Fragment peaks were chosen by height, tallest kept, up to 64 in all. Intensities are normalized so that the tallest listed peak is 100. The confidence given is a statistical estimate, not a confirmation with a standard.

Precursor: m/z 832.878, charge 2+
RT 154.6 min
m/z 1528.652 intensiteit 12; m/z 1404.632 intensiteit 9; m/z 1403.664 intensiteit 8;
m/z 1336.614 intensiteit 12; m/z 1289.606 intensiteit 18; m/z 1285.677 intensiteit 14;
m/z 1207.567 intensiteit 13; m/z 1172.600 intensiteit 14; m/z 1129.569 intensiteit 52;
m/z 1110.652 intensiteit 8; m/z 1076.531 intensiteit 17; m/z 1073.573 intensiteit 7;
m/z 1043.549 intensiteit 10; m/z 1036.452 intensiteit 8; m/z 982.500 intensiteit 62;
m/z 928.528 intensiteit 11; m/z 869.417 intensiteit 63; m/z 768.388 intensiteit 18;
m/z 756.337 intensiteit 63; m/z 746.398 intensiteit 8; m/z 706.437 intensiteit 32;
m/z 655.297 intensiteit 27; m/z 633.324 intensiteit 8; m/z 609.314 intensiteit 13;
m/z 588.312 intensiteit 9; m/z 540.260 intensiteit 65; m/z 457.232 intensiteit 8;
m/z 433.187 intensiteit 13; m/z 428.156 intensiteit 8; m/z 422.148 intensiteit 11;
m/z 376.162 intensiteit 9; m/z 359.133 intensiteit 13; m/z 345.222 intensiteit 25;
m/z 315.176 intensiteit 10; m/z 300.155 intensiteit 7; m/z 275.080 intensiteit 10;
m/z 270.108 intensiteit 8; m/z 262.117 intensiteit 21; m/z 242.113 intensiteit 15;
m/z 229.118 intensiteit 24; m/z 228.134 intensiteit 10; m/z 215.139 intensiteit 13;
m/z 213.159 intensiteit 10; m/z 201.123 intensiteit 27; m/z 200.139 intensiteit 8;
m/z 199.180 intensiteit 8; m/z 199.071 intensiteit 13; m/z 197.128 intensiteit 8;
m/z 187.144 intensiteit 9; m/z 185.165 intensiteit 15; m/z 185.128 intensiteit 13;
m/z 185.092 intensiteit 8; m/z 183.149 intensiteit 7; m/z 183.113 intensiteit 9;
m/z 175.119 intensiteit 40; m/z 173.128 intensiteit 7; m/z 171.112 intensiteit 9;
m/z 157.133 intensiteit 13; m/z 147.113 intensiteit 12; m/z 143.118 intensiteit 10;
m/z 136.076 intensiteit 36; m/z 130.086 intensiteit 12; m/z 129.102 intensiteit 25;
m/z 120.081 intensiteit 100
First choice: FNNC[+57.0215]FLITDSMFR (confident)
Modifications: carbamidomethylation on C4; Calculated mass: 1663.7487 Da; Matched intensity: 50%; Neutral mass: 1663.741 Da; Order taken from the database: F1-N2, S10-F12
Assignments: 175.119: y1 +R; 540.260: y4 +SMF; 655.297: y5 +D; 756.337: y6 +T; 869.417: y7 +I; 982.500: y8 +L; 1129.569: y9 +F; 1289.606: y10 +C[+57.0215]; 1403.664: y11 +N; 262.117: b2 +FN; 376.162: b3 +N; 359.133: b3-NH3; 187.144: int(IT-CO); 197.128: int(IT-H2O); 215.139: int(IT); 275.080: int(NC[+57.0215]); 422.148: int(NC[+57.0215]F); 120.081: immonium F

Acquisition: Organism of origin: Schistosoma mansoni. Recorded for this sample: material: male head; time: adult, 45 days after mouse infection; sex: male. Cleaved with trypsin.